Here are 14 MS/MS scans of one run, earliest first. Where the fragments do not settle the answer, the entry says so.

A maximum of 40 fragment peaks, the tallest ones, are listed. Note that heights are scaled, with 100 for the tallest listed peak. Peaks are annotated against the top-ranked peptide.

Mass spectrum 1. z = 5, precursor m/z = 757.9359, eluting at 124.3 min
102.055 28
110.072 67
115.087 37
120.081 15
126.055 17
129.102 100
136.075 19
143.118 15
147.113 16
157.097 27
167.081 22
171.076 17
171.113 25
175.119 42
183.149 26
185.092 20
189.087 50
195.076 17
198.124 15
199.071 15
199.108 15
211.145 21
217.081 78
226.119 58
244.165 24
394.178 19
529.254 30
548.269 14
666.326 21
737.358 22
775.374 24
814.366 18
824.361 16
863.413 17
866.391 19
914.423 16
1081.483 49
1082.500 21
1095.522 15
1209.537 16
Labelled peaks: 175.119 [y1], 226.119 [y3²⁺], 666.326 [y5], 737.358 [y6], 866.391 [y7], 1081.483 [y9], 1209.537 [y10], 157.097 [b2], 814.366 [y14-H3PO4²⁺], 129.102 [a2], 171.076 [internal TS-H2O], 171.113 [internal TP-CO], 189.087 [internal TS], 199.071 [internal SE-H2O], 199.108 [internal TP], 217.081 [internal SE], 102.055 [imm(E)], 110.072 [imm(H)], 120.081 [imm(F)]
Interpretation: VGVEASEETPQTSSSSARPGTPS(+79.97)DHQSQEASQFER with an M+2 precursor, very weak, 20% or VGVEASEET(+79.97)PQTSSSSARPGTPSDHQSQEASQFER with an M+2 precursor, very weak, 20% or VGVEASEETPQTSSSSARPGT(+79.97)PSDHQSQEASQFER with an M+2 precursor, very weak, 15% or VGVEAS(+79.97)EETPQTSSSSARPGTPSDHQSQEASQFER with an M+2 precursor, very weak, 10% or another sequence or form, very weak, 35%
Positional isomers that this scan does not fully resolve.

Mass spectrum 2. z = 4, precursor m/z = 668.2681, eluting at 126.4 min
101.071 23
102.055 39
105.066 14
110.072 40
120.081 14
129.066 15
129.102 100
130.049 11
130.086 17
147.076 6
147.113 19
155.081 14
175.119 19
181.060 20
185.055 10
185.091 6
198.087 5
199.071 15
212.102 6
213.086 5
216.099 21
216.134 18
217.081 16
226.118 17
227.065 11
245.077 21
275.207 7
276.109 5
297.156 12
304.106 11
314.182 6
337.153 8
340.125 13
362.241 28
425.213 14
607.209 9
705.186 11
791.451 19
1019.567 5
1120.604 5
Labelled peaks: 147.113 [y1], 275.207 [y2], 362.241 [y3], 791.451 [y7], 1019.567 [y9], 1120.604 [y10], 340.125 [b3], 129.102 [y1-H2O], 130.086 [y1-NH3], 185.055 [b2-H2O], 705.186 [b6-H3PO4], 101.071 [imm(Q)], 102.055 [imm(E)], 110.072 [imm(H)]
Interpretation: DSHS(+79.97)S(+79.97)EEDEASSQTDLSQTISKK with an M+1 precursor, very weak, 20% or DSHS(+79.97)SEEDEAS(+79.97)SQTDLSQTISKK with an M+1 precursor, very weak, 15% or DSHS(+79.97)SEEDEASS(+79.97)QTDLSQTISKK with an M+1 precursor, very weak, 10% or DSHSS(+79.97)EEDEAS(+79.97)SQTDLSQTISKK with an M+1 precursor, very weak, 10% or another sequence or form, weak, 45%
Positional isomers that this scan does not fully resolve.

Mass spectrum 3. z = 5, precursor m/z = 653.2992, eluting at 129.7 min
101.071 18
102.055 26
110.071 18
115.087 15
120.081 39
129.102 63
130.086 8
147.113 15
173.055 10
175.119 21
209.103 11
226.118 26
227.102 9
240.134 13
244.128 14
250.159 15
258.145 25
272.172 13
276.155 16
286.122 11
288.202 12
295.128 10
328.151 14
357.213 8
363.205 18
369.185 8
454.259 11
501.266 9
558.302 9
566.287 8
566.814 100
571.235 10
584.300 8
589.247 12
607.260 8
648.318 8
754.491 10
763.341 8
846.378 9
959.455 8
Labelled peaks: 175.119 [y1], 272.172 [y2], 250.159 [y4²⁺], 363.205 [y6²⁺], 209.103 [b2], 607.260 [b6], 454.259 [y8-H3PO4²⁺], 566.814 [y10-H3PO4²⁺], 328.151 [b3-H2O], 589.247 [b6-H2O], 295.128 [b6-H2O²⁺], 173.055 [internal GD], 226.118 [internal PQ], 227.102 [internal PE], 101.071 [imm(Q)], 102.055 [imm(E)], 110.071 [imm(H)], 120.081 [imm(F)]
Interpretation: HAHSSSLQQAASRS(+79.97)PSFGDPQLS(+79.97)PEARPR with an M+1 precursor, weak, 45% or HAHSSSLQQAAS(+79.97)RSPSFGDPQLS(+79.97)PEARPR with an M+1 precursor, very weak, 15% or HAHSSSLQQAASRSPS(+79.97)FGDPQLS(+79.97)PEARPR with an M+1 precursor, very weak, 10% or HAHSSS(+79.97)LQQAASRSPSFGDPQLS(+79.97)PEARPR with an M+1 precursor, very weak, 10% or another sequence or form, very weak, 20%
Positional isomers that this scan does not fully resolve.

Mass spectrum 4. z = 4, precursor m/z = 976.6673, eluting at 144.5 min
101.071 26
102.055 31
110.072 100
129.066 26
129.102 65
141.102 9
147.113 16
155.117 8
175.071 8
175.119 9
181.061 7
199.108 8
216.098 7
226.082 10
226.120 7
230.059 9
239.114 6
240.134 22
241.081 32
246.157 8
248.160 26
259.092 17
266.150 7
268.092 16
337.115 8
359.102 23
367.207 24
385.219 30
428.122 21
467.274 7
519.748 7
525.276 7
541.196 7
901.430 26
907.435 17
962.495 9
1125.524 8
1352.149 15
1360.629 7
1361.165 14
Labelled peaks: none
Interpretation: no confident match

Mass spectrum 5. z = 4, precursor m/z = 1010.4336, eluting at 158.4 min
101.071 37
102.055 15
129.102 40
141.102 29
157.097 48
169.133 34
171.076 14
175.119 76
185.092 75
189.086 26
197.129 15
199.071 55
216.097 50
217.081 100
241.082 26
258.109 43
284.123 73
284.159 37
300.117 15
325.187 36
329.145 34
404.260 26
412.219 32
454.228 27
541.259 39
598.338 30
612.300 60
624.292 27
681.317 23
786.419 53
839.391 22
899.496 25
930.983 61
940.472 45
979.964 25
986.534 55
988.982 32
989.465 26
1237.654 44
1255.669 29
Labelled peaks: 175.119 [y1], 404.260 [y3], 598.338 [y5], 786.419 [y7], 899.496 [y8], 986.534 [y9], 185.092 [b2], 284.159 [b3], 412.219 [b4], 541.259 [b5], 612.300 [b6], 1255.669 [y12-H3PO4], 988.982 [y19-H3PO4²⁺], 681.317 [b7-H2O], 839.391 [b9-H2O], 157.097 [a2], 169.133 [internal PV-CO], 171.076 [internal ST-H2O], 189.086 [internal ST], 197.129 [internal PV], 199.071 [internal TD-H2O], 216.097 [internal TN], 217.081 [internal TD], 258.109 [internal QE], 284.123 [internal DPA], 325.187 [internal PVQ], 329.145 [internal QEA], 454.228 [internal PVQE], 101.071 [imm(Q)], 102.055 [imm(E)]
Interpretation: SPVQEASSATDTDTNSQEDPADT(+79.97)ASVS(+79.97)SLSLSTGHTKR with an M+1 precursor, very weak, 15% or SPVQEASSATDTDTNSQEDPADTAS(+79.97)VS(+79.97)SLSLSTGHTKR with an M+1 precursor, very weak, 10% or SPVQEASSATDTDTNSQEDPADTAS(+79.97)VSS(+79.97)LSLSTGHTKR with an M+1 precursor, very weak, 5% or SPVQEASSATDTDTNS(+79.97)QEDPADTASVS(+79.97)SLSLSTGHTKR with an M+1 precursor, very weak, 5% or another sequence or form, moderate, 65%
Positional isomers that this scan does not fully resolve.

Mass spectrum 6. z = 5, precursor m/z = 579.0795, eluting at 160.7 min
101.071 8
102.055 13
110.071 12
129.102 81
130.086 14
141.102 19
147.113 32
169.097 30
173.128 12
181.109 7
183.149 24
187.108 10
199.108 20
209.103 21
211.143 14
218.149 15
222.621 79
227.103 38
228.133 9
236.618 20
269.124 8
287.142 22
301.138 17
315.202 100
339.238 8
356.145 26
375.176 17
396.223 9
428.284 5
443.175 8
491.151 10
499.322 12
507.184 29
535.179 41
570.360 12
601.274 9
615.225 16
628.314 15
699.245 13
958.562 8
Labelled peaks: 147.113 [y1], 218.149 [y2], 315.202 [y3], 428.284 [y4], 499.322 [y5], 570.360 [y6], 628.314 [y13²⁺], 209.103 [b2], 699.245 [b6], 129.102 [y1-H2O], 130.086 [y1-NH3], 375.176 [b4-H3PO4], 236.618 [b5-H3PO4²⁺], 601.274 [b6-H3PO4], 301.138 [b6-H3PO4²⁺], 181.109 [a2], 228.133 [internal GVA], 356.145 [internal PEE], 396.223 [internal PAVQ], 443.175 [internal PEES], 491.151 [internal PS(+79.97)PE], 615.225 [internal PEESGD], 101.071 [imm(Q)], 102.055 [imm(E)], 110.071 [imm(H)]
Interpretation: HAPS(+79.97)PEPAVQGTGVAGVPEESGDAAAIPAK with an M+1 precursor, strong, 90%
Formula: C121H193N34O46P | Bonds covered: 9 of 29 | Source protein: Uracil-DNA glycosylase (UNG, P13051)

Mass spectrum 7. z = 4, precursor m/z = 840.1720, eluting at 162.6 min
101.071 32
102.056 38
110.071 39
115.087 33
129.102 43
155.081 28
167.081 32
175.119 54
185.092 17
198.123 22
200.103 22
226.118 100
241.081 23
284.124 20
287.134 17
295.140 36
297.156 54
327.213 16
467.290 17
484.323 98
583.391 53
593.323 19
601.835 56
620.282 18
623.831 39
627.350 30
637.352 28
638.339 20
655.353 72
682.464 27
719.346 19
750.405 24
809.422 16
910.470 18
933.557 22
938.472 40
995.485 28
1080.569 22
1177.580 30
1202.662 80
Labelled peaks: 175.119 [y1], 484.323 [y4], 583.391 [y5], 682.464 [y6], 933.557 [y8], 467.290 [y8²⁺], 1202.662 [y11], 601.835 [y11²⁺], 637.352 [y12²⁺], 327.213 [b3], 655.353 [b7], 809.422 [b9], 938.472 [b10], 995.485 [b11], 593.323 [y11-NH3²⁺], 1177.580 [b13-H3PO4], 910.470 [a10], 155.081 [internal GP], 167.081 [internal PS-H2O], 185.092 [internal PS], 198.123 [internal PQ-CO], 200.103 [internal AQ], 226.118 [internal PQ], 284.124 [internal PGE], 287.134 [internal QSA], 297.156 [internal QAP], 620.282 [internal PGDNHV], 101.071 [imm(Q)], 102.056 [imm(E)], 110.071 [imm(H)]
Interpretation: RVASGPSPGEGIS(+79.97)PQSAQAPQAPGDNHVVPVLR with an M+2 precursor, moderate, 80% or RVASGPSPGEGISPQS(+79.97)AQAPQAPGDNHVVPVLR with an M+2 precursor, very weak, 5%
Positional isomers that this scan does not fully resolve.
Source protein: Major vault protein (MVP, Q14764)

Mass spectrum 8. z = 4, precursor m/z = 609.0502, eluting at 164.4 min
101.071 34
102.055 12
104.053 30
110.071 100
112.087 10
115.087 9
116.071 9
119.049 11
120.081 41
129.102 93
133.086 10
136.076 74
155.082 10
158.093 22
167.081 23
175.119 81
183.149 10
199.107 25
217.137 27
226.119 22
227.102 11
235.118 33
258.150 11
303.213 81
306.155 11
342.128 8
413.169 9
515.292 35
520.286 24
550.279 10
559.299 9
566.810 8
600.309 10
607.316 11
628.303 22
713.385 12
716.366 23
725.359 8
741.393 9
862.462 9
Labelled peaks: 175.119 [y1], 520.286 [y4], 607.316 [y5], 862.462 [y8], 158.093 [y1-NH3], 120.081 [b2-H2O²⁺], 101.071 [imm(Q)], 102.055 [imm(E)], 110.071 [imm(H)], 112.087 [imm(R-NH3)]
Interpretation: KQDS(+79.97)GHLDLRNPEAALSPTFR with an M+1 precursor, very weak, 30% or KQDSGHLDLRNPEAALS(+79.97)PTFR with an M+1 precursor, very weak, 30% or another sequence or form, weak, 40%
Positional isomers that this scan does not fully resolve.

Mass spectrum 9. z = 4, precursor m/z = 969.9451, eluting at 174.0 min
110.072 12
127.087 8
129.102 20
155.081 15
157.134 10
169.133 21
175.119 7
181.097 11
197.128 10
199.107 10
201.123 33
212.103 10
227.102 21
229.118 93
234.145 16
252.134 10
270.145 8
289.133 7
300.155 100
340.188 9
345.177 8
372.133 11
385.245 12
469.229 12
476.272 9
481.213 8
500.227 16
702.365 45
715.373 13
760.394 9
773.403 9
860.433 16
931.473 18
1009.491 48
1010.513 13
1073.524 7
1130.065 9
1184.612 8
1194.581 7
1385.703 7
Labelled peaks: 234.145 [y2], 476.272 [y4], 702.365 [y6], 773.403 [y7], 860.433 [y8], 931.473 [y9], 1184.612 [y12], 229.118 [b2], 300.155 [b3], 129.102 [y1-H2O], 345.177 [y3-H2O], 201.123 [a2], 127.087 [internal GP-CO], 155.081 [internal GP], 169.133 [internal PV-CO], 197.128 [internal PV], 199.107 [internal PE-CO], 212.103 [internal PN], 227.102 [internal PE], 289.133 [internal C(+57.02)K], 340.188 [internal PEL], 372.133 [internal PNC(+57.02)], 469.229 [internal PELE], 481.213 [internal THQN], 500.227 [internal PNC(+57.02)K], 110.072 [imm(H)]
Interpretation: VEAIPNC(+57.02)KS(+79.97)EEETS(+79.97)PLVTHQNPAGPVASAPELESK with an M+1 precursor, very weak, 35% or VEAIPNC(+57.02)KSEEET(+79.97)S(+79.97)PLVTHQNPAGPVASAPELESK with an M+1 precursor, very weak, 20% or VEAIPNC(+57.02)KSEEETS(+79.97)PLVT(+79.97)HQNPAGPVASAPELESK with an M+1 precursor, very weak, 20% or another sequence or form, very weak, 25%
Positional isomers that this scan does not fully resolve.

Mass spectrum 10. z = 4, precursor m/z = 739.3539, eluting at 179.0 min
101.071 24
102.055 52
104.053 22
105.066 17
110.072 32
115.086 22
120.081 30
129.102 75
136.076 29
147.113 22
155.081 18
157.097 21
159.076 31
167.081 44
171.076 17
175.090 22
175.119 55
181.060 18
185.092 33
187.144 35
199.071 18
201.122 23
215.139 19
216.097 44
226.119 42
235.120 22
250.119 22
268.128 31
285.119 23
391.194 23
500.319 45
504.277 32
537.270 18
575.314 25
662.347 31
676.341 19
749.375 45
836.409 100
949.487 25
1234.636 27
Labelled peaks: 175.119 [y1], 391.194 [y3], 504.277 [y4], 575.314 [y5], 662.347 [y6], 749.375 [y7], 836.409 [y8], 949.487 [y9], 1234.636 [y12], 216.097 [b2], 199.071 [b2-NH3], 285.119 [b3-H3PO4], 101.071 [imm(Q)], 102.055 [imm(E)], 110.072 [imm(H)]
Interpretation: SQS(+79.97)LPHSATVTLGGTSDPSTLSSSALSER with an M+1 precursor, weak, 45% or SQSLPHS(+79.97)ATVTLGGTSDPSTLSSSALSER with an M+1 precursor, very weak, 20% or SQSLPHSAT(+79.97)VTLGGTSDPSTLSSSALSER with an M+1 precursor, very weak, 10% or SQSLPHSATVT(+79.97)LGGTSDPSTLSSSALSER with an M+1 precursor, very weak, 5% or another sequence or form, very weak, 20%
Positional isomers that this scan does not fully resolve.
Source protein: TBC1 domain family member 22A (TBC1D22A, Q8WUA7)

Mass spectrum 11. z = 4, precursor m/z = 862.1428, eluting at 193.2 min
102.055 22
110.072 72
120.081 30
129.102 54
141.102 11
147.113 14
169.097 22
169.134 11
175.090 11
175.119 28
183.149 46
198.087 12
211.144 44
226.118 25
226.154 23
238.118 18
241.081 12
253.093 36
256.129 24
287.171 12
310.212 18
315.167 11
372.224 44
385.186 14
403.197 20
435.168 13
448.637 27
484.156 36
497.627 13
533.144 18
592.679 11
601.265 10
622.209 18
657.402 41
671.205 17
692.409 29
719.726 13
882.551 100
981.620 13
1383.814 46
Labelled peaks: 175.119 [y1], 657.402 [y6], 882.551 [y8], 981.620 [y9], 1383.814 [y13], 692.409 [y13²⁺], 253.093 [b2], 497.627 [b9-H3PO4²⁺], 533.144 [b10-H3PO4²⁺], 671.205 [b12-H3PO4²⁺], 719.726 [b13-H3PO4²⁺], 141.102 [internal PA-CO], 169.097 [internal PA], 183.149 [internal PL-CO], 211.144 [internal PL], 226.154 [internal PK], 238.118 [internal PAS-H2O], 256.129 [internal PAS], 310.212 [internal PLV], 315.167 [internal VASG], 403.197 [internal PASF], 102.055 [imm(E)], 110.072 [imm(H)], 120.081 [imm(F)]
Interpretation: HDS(+79.97)S(+79.97)GS(+79.97)GHSAFEPLVASGVPASFVPKPGSLKR, very weak, 25% or HDS(+79.97)S(+79.97)GSGHS(+79.97)AFEPLVASGVPASFVPKPGSLKR, very weak, 20% or HDSS(+79.97)GS(+79.97)GHS(+79.97)AFEPLVASGVPASFVPKPGSLKR, very weak, 20% or HDS(+79.97)SGS(+79.97)GHS(+79.97)AFEPLVASGVPASFVPKPGSLKR, very weak, 20%
Positional isomers that this scan does not fully resolve.
Source protein: Nuclear envelope pore membrane protein POM 121C (POM121C, A8CG34)

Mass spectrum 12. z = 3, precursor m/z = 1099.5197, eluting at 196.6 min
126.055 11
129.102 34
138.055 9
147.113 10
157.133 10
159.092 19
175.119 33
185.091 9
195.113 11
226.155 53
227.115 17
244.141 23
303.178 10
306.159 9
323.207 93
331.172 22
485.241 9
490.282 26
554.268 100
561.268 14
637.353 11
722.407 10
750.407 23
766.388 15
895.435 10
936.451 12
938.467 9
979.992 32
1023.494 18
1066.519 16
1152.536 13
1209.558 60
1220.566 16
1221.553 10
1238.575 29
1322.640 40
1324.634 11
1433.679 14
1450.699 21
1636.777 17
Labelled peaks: 175.119 [y1], 306.159 [y2], 490.282 [y4], 766.388 [y6], 895.435 [y7], 1023.494 [y8], 1152.536 [y9], 1209.558 [y10], 1322.640 [y11], 1450.699 [y12], 1636.777 [y13], 979.992 [y16²⁺], 244.141 [b2], 331.172 [b3], 485.241 [b5], 1433.679 [y12-NH3], 227.115 [b2-NH3], 554.268 [b6-H3PO4], 936.451 [b10-H3PO4], 1238.575 [b14-H3PO4], 303.178 [a3], 185.091 [internal SP], 195.113 [internal PP], 226.155 [internal PK], 323.207 [internal PPK], 159.092 [imm(W)]
Interpretation: SRSPGS(+79.97)PVGEGTGSPPKWQIGEQEFEALMR with an M+2 precursor, strong, 90%
Formula: C139H217N40O49PS | Bonds covered: 15 of 29 | Source protein: Alpha-adducin (ADD1, P35611)

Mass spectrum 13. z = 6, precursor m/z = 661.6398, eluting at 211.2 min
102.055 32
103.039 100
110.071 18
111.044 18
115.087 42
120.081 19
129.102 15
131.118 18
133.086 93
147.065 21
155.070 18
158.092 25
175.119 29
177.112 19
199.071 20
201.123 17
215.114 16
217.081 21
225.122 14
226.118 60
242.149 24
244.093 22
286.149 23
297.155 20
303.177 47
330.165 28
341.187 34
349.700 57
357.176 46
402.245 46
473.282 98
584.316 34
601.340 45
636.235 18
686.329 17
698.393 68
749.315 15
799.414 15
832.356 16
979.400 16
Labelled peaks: 175.119 [y1], 303.177 [y3], 402.245 [y4], 473.282 [y5], 601.340 [y6], 698.393 [y7], 349.700 [y7²⁺], 242.149 [b2], 357.176 [b3], 686.329 [b6], 799.414 [b7], 158.092 [y1-NH3], 215.114 [y2-NH3], 286.149 [y3-NH3], 584.316 [y6-NH3], 341.187 [y7-NH3²⁺], 225.122 [b2-NH3], 199.071 [internal SE-H2O], 201.123 [internal IS], 217.081 [internal SE], 226.118 [internal PQ], 244.093 [internal QD], 297.155 [internal PQA], 330.165 [internal ISE], 636.235 [internal PDGDHN], 102.055 [imm(E)], 110.071 [imm(H)]
Interpretation: LQDISELLATGAGLS(+79.97)ESEAEPDGDHNIT(+79.97)ELPQAVAGR with an M+1 precursor, very weak, 30% or LQDISELLATGAGLSES(+79.97)EAEPDGDHNIT(+79.97)ELPQAVAGR with an M+1 precursor, very weak, 25% or LQDISELLAT(+79.97)GAGLSESEAEPDGDHNIT(+79.97)ELPQAVAGR with an M+1 precursor, very weak, 20% or LQDISELLATGAGLS(+79.97)ES(+79.97)EAEPDGDHNITELPQAVAGR with an M+1 precursor, very weak, 5% or another sequence or form, very weak, 20%
Positional isomers that this scan does not fully resolve.

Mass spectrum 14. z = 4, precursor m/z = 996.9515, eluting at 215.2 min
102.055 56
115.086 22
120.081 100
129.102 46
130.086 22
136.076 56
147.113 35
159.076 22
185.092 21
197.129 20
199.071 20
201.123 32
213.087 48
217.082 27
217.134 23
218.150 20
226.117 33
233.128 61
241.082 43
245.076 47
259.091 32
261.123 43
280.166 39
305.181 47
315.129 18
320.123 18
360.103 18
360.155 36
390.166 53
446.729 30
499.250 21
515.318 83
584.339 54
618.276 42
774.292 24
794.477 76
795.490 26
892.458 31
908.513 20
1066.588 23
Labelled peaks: 147.113 [y1], 218.150 [y2], 305.181 [y3], 515.318 [y5], 892.458 [y8], 446.729 [y8²⁺], 499.250 [b6], 129.102 [y1-H2O], 130.086 [y1-NH3], 201.123 [y2-NH3], 584.339 [y6-H3PO4], 794.477 [y8-H3PO4], 908.513 [y9-H3PO4], 1066.588 [y11-H3PO4], 159.076 [a2], 185.092 [internal DP-CO], 199.071 [internal SE-H2O], 213.087 [internal DP], 217.082 [internal SE], 233.128 [internal PY-CO], 241.082 [internal EE-H2O], 259.091 [internal EE], 261.123 [internal PY], 320.123 [internal FGD], 360.155 [internal DPF], 390.166 [internal PYE], 618.276 [internal PYELD], 102.055 [imm(E)], 120.081 [imm(F)], 136.076 [imm(Y)]
Interpretation: ADIGAASLS(+79.97)LFGDPYELDPFDSSEELSANPLS(+79.97)PLSAK with an M+1 precursor, weak, 40% or ADIGAASLSLFGDPYELDPFDS(+79.97)SEELSANPLS(+79.97)PLSAK with an M+1 precursor, very weak, 15% or ADIGAASLSLFGDPYELDPFDSS(+79.97)EELSANPLS(+79.97)PLSAK with an M+1 precursor, very weak, 15% or ADIGAAS(+79.97)LSLFGDPYELDPFDSSEELSANPLS(+79.97)PLSAK with an M+1 precursor, very weak, 15% or another sequence or form, very weak, 15%
Positional isomers that this scan does not fully resolve.
Source protein: PHD and RING finger domain-containing protein 1 (PHRF1, Q9P1Y6)

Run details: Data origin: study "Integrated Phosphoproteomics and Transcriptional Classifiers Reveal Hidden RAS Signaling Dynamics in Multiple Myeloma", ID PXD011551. The origin of the sample is Homo sapiens. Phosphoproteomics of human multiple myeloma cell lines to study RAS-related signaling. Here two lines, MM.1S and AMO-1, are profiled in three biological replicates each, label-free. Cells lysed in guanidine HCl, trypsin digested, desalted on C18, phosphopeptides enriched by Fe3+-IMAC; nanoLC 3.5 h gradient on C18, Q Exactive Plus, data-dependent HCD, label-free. Experimental condition: health: multiple myeloma; strain: MM.1S; extract: phosphopeptide enrichment (Fe3+-IMAC). Protease: trypsin. Recorded with HCD fragmentation (instrument: Q Exactive Plus).